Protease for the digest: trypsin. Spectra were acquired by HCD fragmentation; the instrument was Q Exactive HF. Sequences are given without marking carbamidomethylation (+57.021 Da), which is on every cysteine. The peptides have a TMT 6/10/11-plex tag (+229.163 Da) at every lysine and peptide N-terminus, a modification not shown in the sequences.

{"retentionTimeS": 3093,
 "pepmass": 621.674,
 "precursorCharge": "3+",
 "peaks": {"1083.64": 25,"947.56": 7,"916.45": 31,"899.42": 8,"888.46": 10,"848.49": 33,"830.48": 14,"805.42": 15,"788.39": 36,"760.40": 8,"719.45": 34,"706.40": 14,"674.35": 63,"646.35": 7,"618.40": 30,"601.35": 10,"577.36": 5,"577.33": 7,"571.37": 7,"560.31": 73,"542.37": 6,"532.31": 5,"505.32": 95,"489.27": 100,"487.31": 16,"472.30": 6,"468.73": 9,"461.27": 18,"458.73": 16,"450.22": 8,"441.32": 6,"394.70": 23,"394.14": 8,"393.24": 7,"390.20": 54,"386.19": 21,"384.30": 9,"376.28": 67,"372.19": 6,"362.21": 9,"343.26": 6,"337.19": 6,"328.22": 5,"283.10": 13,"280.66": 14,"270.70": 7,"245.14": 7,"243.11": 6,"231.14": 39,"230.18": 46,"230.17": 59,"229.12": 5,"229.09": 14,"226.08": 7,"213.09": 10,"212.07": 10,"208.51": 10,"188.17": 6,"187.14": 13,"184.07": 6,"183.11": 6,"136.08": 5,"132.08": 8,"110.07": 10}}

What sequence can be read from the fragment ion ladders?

For the precursor at m/z 621.674 in charge state 3+, the neutral mass is 1862.000 Da.

The y series goes from the C-terminus, and its starting value is water plus a proton (19.018):
y1 376.28: +357.26 = K(+229.16)
y2 505.32: +129.04 = E
y3 618.40: +113.08 = L/I
y4 719.45: +101.05 = T
y5 848.49: +129.04 = E
y6 947.56: +99.07 = V
Interval from the last y ion to the full peptide (MH+): 915.45 = residues not identified by this step

The b ions, taken from the N-terminus, build up from a proton (1.007):
b1 390.20: +389.19 = C(+57.02) with the terminal +229.16
b2 489.27: +99.07 = V
b3 560.31: +71.04 = A
b4 674.35: +114.04 = N
b5 788.39: +114.04 = N
b6 916.45: +128.06 = Q

Sequence matched: CVANNQVETLEK (theoretical mass 1861.997 Da). Telling L from I takes more than these masses.

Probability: 99%
Marked peaks: {"376.28": "y1 +K", "505.32": "y2 +E", "618.40": "y3 +L", "719.45": "y4 +T", "848.49": "y5 +E", "947.56": "y6 +V", "390.20": "b1 +C", "489.27": "b2 +V", "560.31": "b3 +A", "674.35": "b4 +N", "788.39": "b5 +N", "916.45": "b6 +Q", "487.31": "y2-H2O", "830.48": "y5-H2O", "899.42": "b6-NH3", "362.21": "a1", "461.27": "a2", "532.31": "a3", "646.35": "a4", "760.40": "a5", "888.46": "a6", "229.09": "NN internal", "229.12": "VE internal", "243.11": "NQ internal", "230.17": "intact tag"}